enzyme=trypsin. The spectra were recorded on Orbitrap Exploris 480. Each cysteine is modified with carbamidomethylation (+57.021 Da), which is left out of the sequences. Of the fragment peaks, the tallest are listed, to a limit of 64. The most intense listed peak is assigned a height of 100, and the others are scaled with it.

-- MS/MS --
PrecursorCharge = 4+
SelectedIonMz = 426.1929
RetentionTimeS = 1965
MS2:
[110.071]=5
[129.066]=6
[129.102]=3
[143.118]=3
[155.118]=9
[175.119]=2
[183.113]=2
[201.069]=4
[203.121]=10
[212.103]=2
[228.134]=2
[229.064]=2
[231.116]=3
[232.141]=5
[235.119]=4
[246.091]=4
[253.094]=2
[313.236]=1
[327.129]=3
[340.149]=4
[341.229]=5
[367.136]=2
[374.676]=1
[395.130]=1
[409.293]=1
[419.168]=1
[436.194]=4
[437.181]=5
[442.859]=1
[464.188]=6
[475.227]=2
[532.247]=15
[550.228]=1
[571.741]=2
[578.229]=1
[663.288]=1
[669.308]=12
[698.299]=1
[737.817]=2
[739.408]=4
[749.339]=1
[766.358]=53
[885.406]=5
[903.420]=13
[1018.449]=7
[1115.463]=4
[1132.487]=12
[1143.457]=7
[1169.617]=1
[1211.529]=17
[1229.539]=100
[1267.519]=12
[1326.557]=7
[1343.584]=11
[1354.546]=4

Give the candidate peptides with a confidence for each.
1. GAVMNPNDHPHGGGEGR (confident)

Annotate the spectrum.
175.119	y1 +R
232.141	y2 +G
475.227	y5 +GGE
532.247	y6 +G
669.308	y7 +H
766.358	y8 +P
903.420	y9 +H
1018.449	y10 +D
340.149	y10+++
1132.487	y11 +N
1229.539	y12 +P
1343.584	y13 +N
737.817	y14++ +M
129.066	b2 +GA
228.134	b3 +V
749.339	y8-NH3
374.676	y8-H2O++
885.406	y9-H2O
1115.463	y11-NH3
1211.529	y12-H2O
1326.557	y13-NH3
663.288	y13-H2O++
1267.519	b13-NH3
203.121	internal VM-CO
212.103	internal NP
231.116	internal VM
235.119	internal HP
246.091	internal MN
253.094	internal DH
327.129	internal PND
367.136	internal NDH
464.188	internal PNDH
698.299	internal PNDHPH
110.071	imm H

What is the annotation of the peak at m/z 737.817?
m/z 737.817 is y14++: the last 14 residues (MNPNDHPHGGGEGR), charge 2+.

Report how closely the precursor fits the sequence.
Calc. m/z 426.1932, error -0.7 ppm.

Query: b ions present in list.
b2 and b3.